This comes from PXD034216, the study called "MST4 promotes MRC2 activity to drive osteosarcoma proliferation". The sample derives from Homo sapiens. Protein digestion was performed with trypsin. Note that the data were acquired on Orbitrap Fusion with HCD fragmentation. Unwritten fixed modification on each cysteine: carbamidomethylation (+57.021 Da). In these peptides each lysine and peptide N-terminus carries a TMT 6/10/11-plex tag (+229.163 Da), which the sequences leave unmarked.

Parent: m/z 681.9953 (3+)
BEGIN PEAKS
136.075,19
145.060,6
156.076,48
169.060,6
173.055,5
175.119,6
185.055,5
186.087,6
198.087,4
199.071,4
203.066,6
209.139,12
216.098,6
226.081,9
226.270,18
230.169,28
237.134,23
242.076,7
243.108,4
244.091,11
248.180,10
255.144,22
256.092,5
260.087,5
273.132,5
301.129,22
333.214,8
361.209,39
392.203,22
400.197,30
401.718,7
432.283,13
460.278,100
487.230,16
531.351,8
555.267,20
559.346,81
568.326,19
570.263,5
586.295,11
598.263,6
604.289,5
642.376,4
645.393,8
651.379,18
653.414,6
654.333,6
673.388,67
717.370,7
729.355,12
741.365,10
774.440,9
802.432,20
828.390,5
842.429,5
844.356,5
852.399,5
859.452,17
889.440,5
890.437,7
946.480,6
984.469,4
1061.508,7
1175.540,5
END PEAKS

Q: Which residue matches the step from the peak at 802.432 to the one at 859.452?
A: Here the gap is 57.020, a match for glycine (G) with its residue mass of 57.021.

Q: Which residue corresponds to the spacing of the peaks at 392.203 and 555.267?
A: A residue mass of 163.063, that of tyrosine (Y), matches the observed gap of 163.064.

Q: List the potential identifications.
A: MVVNEGSDGGQSVYHVH (prob. 99%)

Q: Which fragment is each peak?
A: {"b_2": 460.278, "b_3": 559.346, "b_4": 673.388, "y_1": 156.076, "b_1": 361.209, "int(VYH)": 400.197, "tag ion": 230.169, "y_2-H2O": 237.134, "int(YH)": 301.129, "y_2": 255.144, "y_3": 392.203, "y_4": 555.267, "b_5": 802.432, "Imm-Y": 136.075, "b_6": 859.452, "int(SVYH)": 487.230, "a_2": 432.283, "int(NE)": 244.091, "y_6": 741.365, "int(NE-H2O)": 226.081, "a_5": 774.440, "a_1": 333.214, "a_3": 531.351, "a_4": 645.393, "b_8": 1061.508, "int(GSD-H2O)": 242.076, "y_5": 654.333, "int(GS)": 145.060, "int(GQ)": 186.087, "int(QS)": 216.098, "b_7": 946.480, "int(SD)": 203.066, "int(YH-CO)": 273.132, "int(GSD)": 260.087, "b_6-NH3": 842.429, "y_7-NH3": 852.399, "int(DG)": 173.055, "int(SD-H2O)": 185.055, "int(GGQ)": 243.108, "int(QS-H2O)": 198.087}

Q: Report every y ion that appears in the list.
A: y1, y2, y3, y4, y5 and y6.

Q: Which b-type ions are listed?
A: b1, b2, b3, b4, b5, b6, b7 and b8.

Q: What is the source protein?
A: Adenosine 5'-monophosphoramidase HINT1 (HINT1, P49773), residues 96 to 112.

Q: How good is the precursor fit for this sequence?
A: The error is -2.1 ppm, given a calculated m/z of 681.9967.